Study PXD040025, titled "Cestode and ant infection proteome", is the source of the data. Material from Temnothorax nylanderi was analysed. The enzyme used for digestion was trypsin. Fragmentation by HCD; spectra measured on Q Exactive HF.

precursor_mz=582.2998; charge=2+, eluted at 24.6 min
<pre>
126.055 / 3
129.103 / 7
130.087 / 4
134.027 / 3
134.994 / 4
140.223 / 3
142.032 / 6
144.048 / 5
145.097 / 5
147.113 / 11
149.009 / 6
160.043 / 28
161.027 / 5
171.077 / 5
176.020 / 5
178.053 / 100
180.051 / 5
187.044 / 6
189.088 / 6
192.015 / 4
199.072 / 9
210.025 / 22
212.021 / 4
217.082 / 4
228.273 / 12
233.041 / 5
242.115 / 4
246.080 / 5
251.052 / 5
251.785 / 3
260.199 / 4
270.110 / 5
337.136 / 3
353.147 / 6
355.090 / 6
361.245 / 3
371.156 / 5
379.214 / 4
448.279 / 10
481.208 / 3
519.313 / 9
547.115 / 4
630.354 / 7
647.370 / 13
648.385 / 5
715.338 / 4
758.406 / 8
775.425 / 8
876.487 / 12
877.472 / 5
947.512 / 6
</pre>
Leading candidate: ESATQQASTLK, 0.99
PTMs: none | Chemical formula: C47H82N14O20 | Theoretical neutral mass: 1162.5830 Da | Order taken from the database: E1-S2
Annotation: [(129.10, "y1-18"), (130.09, "y1-17"), (147.11, "y1"), (189.09, "a2"), (199.07, "b2-18"), (217.08, "b2"), (260.20, "y2"), (270.11, "b3-18"), (361.25, "y3"), (371.16, "b4-18"), (379.21, "y7-18^2"), (448.28, "y4"), (519.31, "y5"), (630.35, "y6-17"), (647.37, "y6"), (758.41, "y7-17"), (775.43, "y7"), (876.49, "y8"), (947.51, "y9")]